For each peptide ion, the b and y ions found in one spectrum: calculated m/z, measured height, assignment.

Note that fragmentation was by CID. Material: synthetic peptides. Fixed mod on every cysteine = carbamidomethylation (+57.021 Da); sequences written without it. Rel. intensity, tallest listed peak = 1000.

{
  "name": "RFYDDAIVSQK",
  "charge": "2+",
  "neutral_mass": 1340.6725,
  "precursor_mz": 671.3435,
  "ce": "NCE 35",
  "msms": [[275.171, 60, "y2"], [362.203, 500, "y3"], [384.669, 20, "b6++"], [441.211, 60, "b7++"], [461.272, 270, "y4"], [467.240, 30, "b3"], [490.745, 40, "b8++"], [534.261, 30, "b9++"], [574.356, 70, "y5"], [582.267, 790, "b4"], [593.293, 30, "y10++"], [598.291, 30, "b10++"], [645.393, 550, "y6"], [697.294, 660, "b5"], [760.420, 540, "y7"], [768.331, 300, "b6"], [875.447, 30, "y8"], [881.415, 870, "b7"], [980.484, 1000, "b8"], [1038.510, 20, "y9"], [1067.516, 270, "b9"], [1185.579, 60, "y10"], [1195.574, 240, "b10"]]
}

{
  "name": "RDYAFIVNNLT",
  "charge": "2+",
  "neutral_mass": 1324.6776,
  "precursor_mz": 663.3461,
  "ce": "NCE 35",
  "msms": [[233.150, 10, "y2"], [435.199, 10, "b3"], [461.235, 70, "y4"], [490.253, 20, "b8++"], [506.236, 40, "b4"], [547.275, 260, "b9++"], [560.304, 100, "y5"], [603.817, 1000, "b10++"], [653.304, 150, "b5"], [673.388, 40, "y6"], [766.388, 210, "b6"], [820.456, 40, "y7"], [865.457, 200, "b7"], [979.500, 50, "b8"], [1093.542, 80, "b9"], [1206.627, 10, "b10"]]
}

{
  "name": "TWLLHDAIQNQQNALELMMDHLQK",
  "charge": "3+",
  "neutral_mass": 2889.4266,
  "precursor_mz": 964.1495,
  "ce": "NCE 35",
  "msms": [[288.134, 100, "b2"], [383.698, 30, "b6++"], [388.255, 70, "y3"], [401.218, 150, "b3"], [419.216, 30, "b7++"], [451.715, 30, "y7++"], [508.257, 50, "y8++"], [514.302, 40, "b4"], [525.314, 200, "y4"], [539.788, 30, "b9++"], [572.778, 20, "y9++"], [596.809, 70, "b10++"], [629.320, 110, "y10++"], [640.341, 240, "y5"], [651.361, 160, "b5"], [660.838, 110, "b11++"], [664.839, 90, "y11++"], [721.860, 60, "y12++"], [724.868, 90, "b12++"], [766.388, 160, "b6"], [771.382, 410, "y6"], [781.889, 100, "b13++"], [785.889, 60, "y13++"], [817.408, 530, "b14++"], [837.425, 240, "b7"], [849.919, 100, "y14++"], [873.950, 120, "b15++"], [902.422, 600, "y7"], [906.940, 140, "y15++"], [938.471, 180, "b16++"], [950.509, 470, "b8"], [970.969, 30, "y16++"], [995.013, 130, "b17++"], [1015.506, 470, "y8"], [1027.511, 200, "y17++"], [1060.533, 90, "b18++"], [1063.030, 370, "y18++"], [1078.568, 260, "b9"], [1120.544, 670, "y19++"], [1126.054, 40, "b19++"], [1144.549, 570, "y9"], [1183.567, 70, "b20++"], [1189.073, 1000, "y20++"], [1192.611, 160, "b10"], [1245.615, 430, "y21++"], [1252.096, 220, "b21++"], [1257.633, 400, "y10"], [1302.157, 270, "y22++"], [1308.639, 250, "b22++"], [1320.670, 120, "b11"], [1328.670, 170, "y11"], [1372.668, 400, "b23++"], [1442.713, 140, "y12"], [1448.728, 70, "b12"], [1562.771, 30, "b13"], [1570.772, 70, "y13"], [1633.808, 60, "b14"], [1746.892, 30, "b15"], [1875.935, 20, "b16"]]
}

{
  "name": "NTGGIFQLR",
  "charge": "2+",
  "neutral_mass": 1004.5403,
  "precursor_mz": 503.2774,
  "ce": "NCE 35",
  "msms": [[175.119, 60, "y1"], [216.098, 300, "b2"], [273.119, 60, "b3"], [288.203, 140, "y2"], [330.141, 100, "b4"], [395.732, 40, "y7++"], [416.262, 200, "y3"], [443.225, 390, "b5"], [446.256, 150, "y8++"], [563.330, 1000, "y4"], [590.293, 40, "b6"], [676.414, 110, "y5"], [718.352, 40, "b7"], [733.436, 250, "y6"], [790.457, 1000, "y7"], [831.436, 40, "b8"], [891.505, 20, "y8"]]
}

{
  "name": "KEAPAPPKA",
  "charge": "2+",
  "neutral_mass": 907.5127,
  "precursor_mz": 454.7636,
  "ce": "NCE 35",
  "msms": [[213.621, 24, "b4++"], [218.150, 110, "y2"], [242.150, 37, "y5++"], [258.145, 134, "b2"], [290.676, 24, "y6++"], [297.666, 219, "b6++"], [315.203, 195, "y3"], [326.195, 73, "y7++"], [329.182, 378, "b3"], [346.192, 85, "b7++"], [390.716, 73, "y8++"], [410.240, 610, "b8++"], [412.255, 841, "y4"], [426.235, 232, "b4"], [483.293, 73, "y5"], [497.272, 1000, "b5"], [580.345, 524, "y6"], [594.325, 219, "b6"], [651.382, 488, "y7"], [691.377, 219, "b7"], [780.425, 463, "y8"]]
}

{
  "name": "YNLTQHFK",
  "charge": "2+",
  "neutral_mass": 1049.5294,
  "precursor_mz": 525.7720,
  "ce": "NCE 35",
  "msms": [[278.114, 690, "b2"], [294.181, 190, "y2"], [387.219, 110, "y6++"], [391.198, 150, "b3"], [431.240, 170, "y3"], [444.240, 280, "y7++"], [492.245, 50, "b4"], [559.299, 170, "y4"], [620.304, 20, "b5"], [660.346, 870, "y5"], [757.363, 220, "b6"], [773.430, 1000, "y6"], [887.473, 130, "y7"], [904.431, 180, "b7"]]
}

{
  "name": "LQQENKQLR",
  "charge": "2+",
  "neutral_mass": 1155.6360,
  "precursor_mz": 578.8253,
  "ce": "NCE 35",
  "msms": [[175.119, 130, "y1"], [242.150, 348, "b2"], [272.682, 87, "y4++"], [288.203, 130, "y2"], [329.703, 43, "y5++"], [370.208, 87, "b3"], [416.262, 348, "y3"], [458.254, 348, "y7++"], [491.769, 217, "b8++"], [499.251, 478, "b4"], [522.283, 261, "y8++"], [544.357, 261, "y4"], [658.399, 435, "y5"], [787.442, 435, "y6"], [869.448, 130, "b7"], [915.501, 1000, "y7"], [982.532, 130, "b8"]]
}

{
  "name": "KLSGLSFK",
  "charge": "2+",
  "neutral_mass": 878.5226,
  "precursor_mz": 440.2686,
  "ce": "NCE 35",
  "msms": [[147.113, 40, "y1"], [242.186, 80, "b2"], [276.163, 10, "y5++"], [294.181, 40, "y2"], [329.218, 20, "b3"], [367.216, 10, "b7++"], [376.221, 10, "y7++"], [381.213, 90, "y3"], [494.297, 10, "y4"], [499.324, 40, "b5"], [551.319, 80, "y5"], [586.356, 40, "b6"], [638.351, 1000, "y6"], [733.424, 150, "b7"], [751.435, 970, "y7"]]
}